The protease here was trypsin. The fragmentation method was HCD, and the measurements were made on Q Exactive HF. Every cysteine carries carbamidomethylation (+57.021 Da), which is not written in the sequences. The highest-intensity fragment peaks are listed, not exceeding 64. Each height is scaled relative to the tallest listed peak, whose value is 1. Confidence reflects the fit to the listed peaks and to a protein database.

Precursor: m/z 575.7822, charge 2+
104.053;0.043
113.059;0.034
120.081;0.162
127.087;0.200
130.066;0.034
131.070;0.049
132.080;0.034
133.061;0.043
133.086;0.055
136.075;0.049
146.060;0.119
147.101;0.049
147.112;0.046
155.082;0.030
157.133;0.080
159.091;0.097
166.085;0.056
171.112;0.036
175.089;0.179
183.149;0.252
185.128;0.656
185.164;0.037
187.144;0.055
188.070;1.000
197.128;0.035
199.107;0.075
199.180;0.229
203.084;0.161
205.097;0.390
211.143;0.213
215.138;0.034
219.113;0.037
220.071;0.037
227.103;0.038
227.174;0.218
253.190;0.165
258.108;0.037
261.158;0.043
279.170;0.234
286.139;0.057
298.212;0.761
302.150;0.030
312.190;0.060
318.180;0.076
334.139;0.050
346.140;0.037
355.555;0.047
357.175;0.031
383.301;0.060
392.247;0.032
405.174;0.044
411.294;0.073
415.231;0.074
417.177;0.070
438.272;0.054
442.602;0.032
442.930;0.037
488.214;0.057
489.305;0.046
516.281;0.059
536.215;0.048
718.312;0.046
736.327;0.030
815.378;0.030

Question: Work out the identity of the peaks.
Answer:
205.10: y1
318.18: y2
415.23: y3
516.28: y4
203.08: b2
302.15: b3
417.18: b4
488.21: b5
736.33: b7
718.31: b7-H2O
815.38: b8-H2O
175.09: a2
286.14: int VDA
312.19: int TPI
334.14: int DAF
346.14: int MVD
104.05: imm M
120.08: imm F
159.09: imm W

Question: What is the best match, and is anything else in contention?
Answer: AMVDAFTPIW [high, 99%]

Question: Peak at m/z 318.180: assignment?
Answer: Identity of m/z 318.180: y2 - the last 2 residues (IW), charge 1+.